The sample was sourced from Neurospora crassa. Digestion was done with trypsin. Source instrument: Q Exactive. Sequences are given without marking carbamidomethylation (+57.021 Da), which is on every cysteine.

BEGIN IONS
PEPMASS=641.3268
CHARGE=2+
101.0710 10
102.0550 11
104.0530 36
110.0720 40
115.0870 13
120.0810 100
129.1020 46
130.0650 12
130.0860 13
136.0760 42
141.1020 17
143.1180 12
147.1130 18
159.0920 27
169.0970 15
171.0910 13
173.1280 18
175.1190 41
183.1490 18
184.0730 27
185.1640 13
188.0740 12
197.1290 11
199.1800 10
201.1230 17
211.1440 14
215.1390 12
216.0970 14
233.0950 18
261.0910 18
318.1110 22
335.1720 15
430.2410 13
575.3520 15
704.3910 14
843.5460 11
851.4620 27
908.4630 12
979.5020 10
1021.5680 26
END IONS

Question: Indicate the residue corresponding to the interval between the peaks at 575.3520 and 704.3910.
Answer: With a residue mass of 129.0426, glutamate (E) matches the gap of 129.0390.

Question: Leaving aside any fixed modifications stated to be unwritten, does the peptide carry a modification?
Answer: None.

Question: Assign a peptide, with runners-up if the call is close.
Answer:
1. MEGLFESLVTR	firm

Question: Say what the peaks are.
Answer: imm(E) at 102.0550, imm(M) at 104.0530, imm(F) at 120.0810, y(1) at 175.1190, a(2) at 233.0950, b(2) at 261.0910, b(3) at 318.1110, y(5) at 575.3520, y(6) at 704.3910, y(7) at 851.4620, y(9) at 1021.5680